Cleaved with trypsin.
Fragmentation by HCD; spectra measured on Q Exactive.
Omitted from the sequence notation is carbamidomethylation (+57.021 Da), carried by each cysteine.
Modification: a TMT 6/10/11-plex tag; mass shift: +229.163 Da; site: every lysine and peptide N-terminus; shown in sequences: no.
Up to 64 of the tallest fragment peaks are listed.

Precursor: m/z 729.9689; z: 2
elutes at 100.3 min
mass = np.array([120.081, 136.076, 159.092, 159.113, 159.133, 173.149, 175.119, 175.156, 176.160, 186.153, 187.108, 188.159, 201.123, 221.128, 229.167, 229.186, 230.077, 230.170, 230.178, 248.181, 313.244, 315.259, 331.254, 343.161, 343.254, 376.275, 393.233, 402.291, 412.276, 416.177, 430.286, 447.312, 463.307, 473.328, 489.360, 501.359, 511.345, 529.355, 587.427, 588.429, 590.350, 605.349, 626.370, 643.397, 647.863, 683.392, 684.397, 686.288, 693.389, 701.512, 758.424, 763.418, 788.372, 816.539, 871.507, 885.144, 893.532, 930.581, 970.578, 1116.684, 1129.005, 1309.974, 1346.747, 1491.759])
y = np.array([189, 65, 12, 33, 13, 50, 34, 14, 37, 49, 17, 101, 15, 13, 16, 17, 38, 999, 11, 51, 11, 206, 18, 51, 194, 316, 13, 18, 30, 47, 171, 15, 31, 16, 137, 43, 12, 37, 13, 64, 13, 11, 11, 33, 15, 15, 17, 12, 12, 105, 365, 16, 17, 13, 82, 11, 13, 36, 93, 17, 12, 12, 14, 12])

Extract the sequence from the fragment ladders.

Neutral precursor mass: 1457.923 Da, from m/z 729.9689 at charge 2+.

y-ion series, C-terminus onward, starting at 19.018 (water plus a proton):
y1 376.275: +357.257 = K(+229.16)
y2 489.360: +113.085 = L/I
y3 588.429: +99.069 = V
y4 701.512: +113.083 = L/I
y5 816.539: +115.027 = D
y6 930.581: +114.042 = N
y8 1116.684: +186.103 = maybe S + V; order not shown
Last y -> MH+ (whole peptide): 342.25 = L/I with the terminal +229.16

b ladder, read from the N-terminal end, beginning with a proton (1.007):
b1 343.254: +342.247 = L/I with the terminal +229.16
b2 430.286: +87.032 = S
b3 529.355: +99.069 = V
b4 643.397: +114.042 = N
b5 758.424: +115.027 = D
b6 871.507: +113.083 = L/I
b7 970.578: +99.071 = V
Between the last b ion and the whole peptide (MH+ - H2O): 470.34 = maybe K(+229.16) + L/I; order not shown

Answer: the peptide is ISVNDLVIK, with calculated mass 1457.922 Da. The ladders do not distinguish L from I.

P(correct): 0.99
Labelled peaks: 230.170 tag ion, 758.424 b5, 376.275 y1, 315.259 a1, 343.254 b1, 430.286 b2, 489.360 y2, 701.512 y4, 970.578 b7, 871.507 b6, 588.429 y3, 343.161 int. NDL, 416.177 int. SVND, 501.359 a3, 230.077 int. ND, 529.355 b3, 930.581 y6, 159.113 int. SV-CO, 643.397 b4, 412.276 b2-H2O, 402.291 a2, 1116.684 y8, 187.108 int. SV, 816.539 y5, 511.345 b3-H2O, 626.370 b4-NH3